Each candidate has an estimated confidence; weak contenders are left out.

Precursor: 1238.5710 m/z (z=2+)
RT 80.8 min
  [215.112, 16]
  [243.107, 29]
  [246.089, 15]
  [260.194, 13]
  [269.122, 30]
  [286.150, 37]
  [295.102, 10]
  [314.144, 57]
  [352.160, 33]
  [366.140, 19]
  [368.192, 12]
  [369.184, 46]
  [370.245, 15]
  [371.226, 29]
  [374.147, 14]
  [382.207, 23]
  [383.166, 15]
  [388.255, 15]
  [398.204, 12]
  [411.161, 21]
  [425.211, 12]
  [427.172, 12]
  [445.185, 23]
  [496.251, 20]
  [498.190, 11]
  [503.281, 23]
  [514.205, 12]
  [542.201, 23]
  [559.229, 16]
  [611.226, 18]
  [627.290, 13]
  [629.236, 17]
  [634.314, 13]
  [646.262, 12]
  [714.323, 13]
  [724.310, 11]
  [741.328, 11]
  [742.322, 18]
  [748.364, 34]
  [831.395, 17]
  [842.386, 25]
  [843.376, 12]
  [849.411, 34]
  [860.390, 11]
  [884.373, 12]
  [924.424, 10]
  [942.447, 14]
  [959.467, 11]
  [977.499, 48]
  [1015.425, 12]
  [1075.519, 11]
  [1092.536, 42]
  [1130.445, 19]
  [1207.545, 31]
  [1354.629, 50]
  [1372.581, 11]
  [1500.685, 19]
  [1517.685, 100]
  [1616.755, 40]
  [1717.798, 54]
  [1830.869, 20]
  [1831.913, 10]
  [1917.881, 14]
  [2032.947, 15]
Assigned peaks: 260.194 = y2 +LK, 388.255 = y3 +Q, 503.281 = y4 +D, 634.314 = y5 +M, 748.364 = y6 +N, 849.411 = y7 +T, 977.499 = y8 +K, 1092.536 = y9 +D, 1207.545 = y10 +D, 1354.629 = y11 +F, 1517.685 = y12 +Y, 1616.755 = y13 +V, 1717.798 = y14 +T, 1830.869 = y15 +L, 243.107 = b4, 314.144 = b5 +A, 445.185 = b6 +M, 559.229 = b7 +N, 646.262 = b8 +S, 860.390 = b10 +LT, 959.467 = b11 +V, 370.245 = y3-H2O, 371.226 = y3-NH3, 831.395 = y7-H2O, 1075.519 = y9-NH3, 1500.685 = y12-NH3, 427.172 = b6-H2O, 542.201 = b7-NH3, 629.236 = b8-NH3, 741.328 = b9-H2O, 742.322 = b9-NH3, 842.386 = b10-H2O, 843.376 = b10-NH3, 942.447 = b11-NH3, 215.112 = a4, 286.150 = a5, 246.089 = int MN, 374.147 = int GAMN
Proposed peptides:
  AGGGAMNSLTVYFDDKTNMDQLK	0.99
Modified residues: none | Intensity explained: 69% | Cleavages seen: 18 of 22 | Observed mass: 2475.127 Da | Stretches of unproven order: A1-G4, L22-K23

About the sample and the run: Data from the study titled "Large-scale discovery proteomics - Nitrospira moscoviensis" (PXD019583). The biological material was derived from Nitrospira moscoviensis. The protease here was trypsin. MS instrument: Q Exactive.